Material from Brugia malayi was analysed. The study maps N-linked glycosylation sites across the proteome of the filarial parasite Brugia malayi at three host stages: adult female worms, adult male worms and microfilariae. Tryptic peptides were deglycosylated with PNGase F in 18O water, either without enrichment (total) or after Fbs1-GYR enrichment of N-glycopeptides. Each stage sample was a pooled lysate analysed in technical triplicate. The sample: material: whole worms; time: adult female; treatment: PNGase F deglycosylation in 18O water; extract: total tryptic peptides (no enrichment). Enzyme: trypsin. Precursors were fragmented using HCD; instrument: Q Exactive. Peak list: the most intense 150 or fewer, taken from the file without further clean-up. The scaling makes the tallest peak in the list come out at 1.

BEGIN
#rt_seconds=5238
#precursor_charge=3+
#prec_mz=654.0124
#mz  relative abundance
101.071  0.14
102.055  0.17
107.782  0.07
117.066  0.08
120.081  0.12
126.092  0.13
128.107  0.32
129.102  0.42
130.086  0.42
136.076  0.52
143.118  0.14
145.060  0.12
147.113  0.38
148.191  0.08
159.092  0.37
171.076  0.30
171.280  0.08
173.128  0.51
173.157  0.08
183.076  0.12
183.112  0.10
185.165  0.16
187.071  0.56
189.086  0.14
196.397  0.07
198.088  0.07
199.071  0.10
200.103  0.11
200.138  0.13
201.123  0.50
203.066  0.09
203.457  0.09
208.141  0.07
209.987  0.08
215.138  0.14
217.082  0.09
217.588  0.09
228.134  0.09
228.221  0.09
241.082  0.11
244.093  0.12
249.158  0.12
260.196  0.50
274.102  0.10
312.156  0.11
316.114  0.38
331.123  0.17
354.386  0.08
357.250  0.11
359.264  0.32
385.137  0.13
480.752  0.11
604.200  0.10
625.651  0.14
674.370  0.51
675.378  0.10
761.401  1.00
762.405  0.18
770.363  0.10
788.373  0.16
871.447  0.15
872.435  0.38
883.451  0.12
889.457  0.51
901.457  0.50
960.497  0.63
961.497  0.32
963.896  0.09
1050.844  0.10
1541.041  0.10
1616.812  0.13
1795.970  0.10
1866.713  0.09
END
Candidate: VTSENISGLVAQSGEEVLK 99%
Mods: none
Monoisotopic mass: 1959.0161 Da
Mass error: -0.3 ppm
Explained intensity: 71%
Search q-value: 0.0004
Stretches of unproven order: V1-T2, S3-G8, G14-E16
Labelled peaks: 147.11 y1, 260.20 y2, 359.26 y3, 674.37 y6, 761.40 y7, 889.46 y8, 960.50 y9, 480.75 y9²⁺, 201.12 b2, 788.37 b8, 901.46 b9, 129.10 y1-H2O, 130.09 y1-NH3, 871.45 y8-H2O, 872.44 y8-NH3, 183.11 b2-H2O, 770.36 b8-H2O, 883.45 b9-H2O, 173.13 a2, 117.07 SG-CO internal, 145.06 SG internal, 171.08 TS-H2O internal, 187.07 GE internal, 189.09 TS internal, 199.07 SE-H2O internal, 200.10 AQ internal, 200.14 NI-CO internal, 217.08 SE internal, 228.13 NI internal, 244.09 EN internal, 274.10 SGE internal, 316.11 GEE internal, 331.12 SEN internal, 101.07 Q immonium, 102.06 E immonium, 675.38 y6 13C, 762.41 y7 13C, 961.50 y9 13C